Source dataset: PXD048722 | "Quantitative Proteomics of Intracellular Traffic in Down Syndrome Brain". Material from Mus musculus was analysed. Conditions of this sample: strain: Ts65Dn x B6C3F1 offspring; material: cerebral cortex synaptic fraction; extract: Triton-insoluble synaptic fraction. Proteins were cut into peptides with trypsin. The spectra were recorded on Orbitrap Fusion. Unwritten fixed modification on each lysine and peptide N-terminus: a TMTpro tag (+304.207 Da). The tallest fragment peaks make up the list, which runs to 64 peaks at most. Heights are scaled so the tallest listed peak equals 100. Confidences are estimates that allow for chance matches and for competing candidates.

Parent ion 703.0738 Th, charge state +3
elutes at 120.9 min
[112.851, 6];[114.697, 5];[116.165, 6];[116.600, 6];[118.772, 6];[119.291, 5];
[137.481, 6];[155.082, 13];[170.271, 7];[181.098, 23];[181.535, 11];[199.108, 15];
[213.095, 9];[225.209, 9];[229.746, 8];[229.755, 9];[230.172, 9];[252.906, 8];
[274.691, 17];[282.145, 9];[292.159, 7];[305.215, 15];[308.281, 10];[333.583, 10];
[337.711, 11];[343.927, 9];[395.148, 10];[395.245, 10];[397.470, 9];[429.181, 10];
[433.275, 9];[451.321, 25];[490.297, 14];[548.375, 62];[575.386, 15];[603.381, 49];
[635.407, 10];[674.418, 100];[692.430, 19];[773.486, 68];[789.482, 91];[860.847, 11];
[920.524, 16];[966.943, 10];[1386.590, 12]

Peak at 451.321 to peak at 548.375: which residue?
Spacing 97.054 -> proline (P), residue mass 97.053.

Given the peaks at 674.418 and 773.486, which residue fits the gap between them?
It works out to 99.068, which fits valine (V) (residue mass 99.068).

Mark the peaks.
155.08: internal PG | 181.10: internal TP-H2O | 199.11: internal TP | 274.69: y2++ | 305.22: intact tag | 337.71: y4-H2O++ | 395.25: y5++ | 433.28: b1 | 451.32: y1 | 490.30: b2 | 548.38: y2 | 575.39: a3 | 603.38: b3 | 635.41: y3 | 674.42: b4 | 692.43: y4 | 773.49: b5 | 789.48: y5 | 920.52: b6

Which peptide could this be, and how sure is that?
1. QGIAVM(ox)TPTVPGSPK (prob. 0.99)

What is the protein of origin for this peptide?
SH3 and multiple ankyrin repeat domains protein 2 (Shank2, Q80Z38), residues 444 to 458.

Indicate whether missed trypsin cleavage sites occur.
None present.

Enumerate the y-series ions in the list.
y1, y2, y3, y4 and y5.